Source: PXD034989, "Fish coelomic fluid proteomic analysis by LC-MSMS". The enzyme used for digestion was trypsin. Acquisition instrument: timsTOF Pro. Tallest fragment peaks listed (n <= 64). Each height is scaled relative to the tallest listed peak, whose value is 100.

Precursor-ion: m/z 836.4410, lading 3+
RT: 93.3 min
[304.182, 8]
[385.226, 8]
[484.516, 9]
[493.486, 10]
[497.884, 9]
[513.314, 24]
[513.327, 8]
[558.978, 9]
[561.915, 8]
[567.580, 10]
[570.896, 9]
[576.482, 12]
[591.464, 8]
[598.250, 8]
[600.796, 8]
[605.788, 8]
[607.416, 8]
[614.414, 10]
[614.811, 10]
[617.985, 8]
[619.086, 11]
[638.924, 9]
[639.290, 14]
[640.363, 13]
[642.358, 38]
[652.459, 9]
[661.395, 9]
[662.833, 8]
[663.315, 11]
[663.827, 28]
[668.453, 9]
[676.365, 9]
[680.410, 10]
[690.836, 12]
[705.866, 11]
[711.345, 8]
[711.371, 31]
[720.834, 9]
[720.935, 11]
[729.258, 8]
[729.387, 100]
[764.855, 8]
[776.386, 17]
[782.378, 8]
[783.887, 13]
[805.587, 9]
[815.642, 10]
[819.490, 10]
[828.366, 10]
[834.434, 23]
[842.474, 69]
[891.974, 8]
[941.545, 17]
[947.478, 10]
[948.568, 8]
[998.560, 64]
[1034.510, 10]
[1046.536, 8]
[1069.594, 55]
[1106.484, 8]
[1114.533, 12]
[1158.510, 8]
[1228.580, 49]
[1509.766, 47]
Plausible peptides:
* IGNSLQDDGITNPLAGVISEIPAGR | fairly high, 90%
PTMs: none
Theoretical neutral mass: 2506.3027 Da
Precursor mass error: -0.6 ppm
Share of listed intensity explained: 50%
Bonds covered: 9 of 24
Neutral mass: 2506.301 Da
Residues the ladder does not order: I1-T11, P13-L14, I21-R25
Peak assignments:
513.314: y5
640.363: y13++
642.358: y6
711.371: y7-H2O
729.387: y7
842.474: y8
941.545: y9
998.560: y10
1069.594: y11
1114.533: b11
1228.580: b12
1509.766: b15